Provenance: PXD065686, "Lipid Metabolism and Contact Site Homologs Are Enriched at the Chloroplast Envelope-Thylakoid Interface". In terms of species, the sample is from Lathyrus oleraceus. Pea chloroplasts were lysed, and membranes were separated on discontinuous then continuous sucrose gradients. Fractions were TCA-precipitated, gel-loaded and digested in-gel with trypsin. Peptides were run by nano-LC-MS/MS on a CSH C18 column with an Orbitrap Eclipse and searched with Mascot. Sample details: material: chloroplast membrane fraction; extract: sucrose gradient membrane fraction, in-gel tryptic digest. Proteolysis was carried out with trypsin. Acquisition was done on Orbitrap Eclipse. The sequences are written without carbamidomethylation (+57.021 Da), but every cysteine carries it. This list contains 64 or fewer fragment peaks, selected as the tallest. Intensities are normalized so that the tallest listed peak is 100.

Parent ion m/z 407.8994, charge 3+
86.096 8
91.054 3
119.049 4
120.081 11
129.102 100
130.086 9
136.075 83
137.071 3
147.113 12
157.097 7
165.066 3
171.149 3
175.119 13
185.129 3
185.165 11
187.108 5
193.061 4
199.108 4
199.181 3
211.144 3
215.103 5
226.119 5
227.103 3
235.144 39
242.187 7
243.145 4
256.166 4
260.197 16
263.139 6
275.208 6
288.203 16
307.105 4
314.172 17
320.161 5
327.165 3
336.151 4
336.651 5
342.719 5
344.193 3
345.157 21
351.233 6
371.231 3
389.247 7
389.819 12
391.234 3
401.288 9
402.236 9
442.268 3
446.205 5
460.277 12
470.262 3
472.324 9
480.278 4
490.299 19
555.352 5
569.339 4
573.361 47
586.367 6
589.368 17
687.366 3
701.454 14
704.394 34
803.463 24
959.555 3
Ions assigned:
ion	m/z
y1	147.113
y2	275.208
y3	389.247
y4	490.299
y5	589.368
y6	704.394
y7	803.463
y7++	402.236
y9	959.555
y9++	480.278
b2	263.139
b3	320.161
y1-H2O	129.102
y1-NH3	130.086
y6-NH3	687.366
a2	235.144
int(VGV)	256.166
int(VVD)	314.172
int(TNK)	344.193
Y immonium	136.075
First choice: YVGVVDVTNKK [near certain, 99%]
PTMs: none | Calculated mass: 1220.6765 Da | Mass error: -0.1 ppm | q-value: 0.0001 | From protein: Bifunctional aspartokinase/homoserine dehydrogenase 1 (KIW84_071920, A0A9D4ZWH6) | Position in protein: 839-849 | Taxon: Pisum sativum | Neutral mass: 1220.676 Da | Residues the ladder does not order: Y1-V2